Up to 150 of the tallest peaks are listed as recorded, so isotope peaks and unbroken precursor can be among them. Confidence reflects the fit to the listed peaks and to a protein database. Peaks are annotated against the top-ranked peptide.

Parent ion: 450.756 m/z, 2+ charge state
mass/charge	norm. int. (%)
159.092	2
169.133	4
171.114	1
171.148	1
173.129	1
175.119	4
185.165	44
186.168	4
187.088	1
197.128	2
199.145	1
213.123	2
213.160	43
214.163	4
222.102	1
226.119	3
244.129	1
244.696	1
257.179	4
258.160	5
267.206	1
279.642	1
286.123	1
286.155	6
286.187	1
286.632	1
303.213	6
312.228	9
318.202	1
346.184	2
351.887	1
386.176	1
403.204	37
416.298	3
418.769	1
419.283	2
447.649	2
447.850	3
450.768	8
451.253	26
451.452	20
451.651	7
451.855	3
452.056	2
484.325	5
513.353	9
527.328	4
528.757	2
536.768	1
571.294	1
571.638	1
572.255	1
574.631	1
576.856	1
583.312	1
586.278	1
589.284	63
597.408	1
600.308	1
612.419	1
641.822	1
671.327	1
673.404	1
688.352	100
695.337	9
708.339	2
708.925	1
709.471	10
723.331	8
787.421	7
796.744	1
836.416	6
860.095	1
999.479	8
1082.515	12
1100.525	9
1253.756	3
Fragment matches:
* 175.119 = y1 +R
* 346.184 = y3 +GN
* 403.204 = y4 +G
* 589.284 = y5 +W
* 688.352 = y6 +V
* 787.421 = y7 +V
* 213.160 = b2 +LV
* 312.228 = b3 +V
* 386.176 = y4-NH3
* 572.255 = y5-NH3
* 286.632 = y5-NH3^2
* 671.327 = y6-NH3
* 185.165 = a2
* 171.148 = int VV-CO
* 199.145 = int VV
* 258.160 = int VW-CO
* 286.155 = int VW
* 159.092 = immonium W
* 186.168 = a2 M+1
* 214.163 = b2 M+1
Ranking:
1) LVVWGGNR 0.99
Modified residues: none | Monoisotopic mass: 899.4977 Da | Bonds covered: 6 of 7 | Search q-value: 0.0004 | Stretches of unproven order: G6-N7

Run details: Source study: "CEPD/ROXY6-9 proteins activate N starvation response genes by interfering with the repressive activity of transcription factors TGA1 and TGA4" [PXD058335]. The sample is from Arabidopsis thaliana. Sample conditions: strain: Col-0; material: root; treatment: biotin 150 µM, 1 h; extract: streptavidin pull-down of biotinylated proteins. The digestion used trypsin. These spectra were measured on Q Exactive HF. Note that fragments of known charge are reported as if singly charged.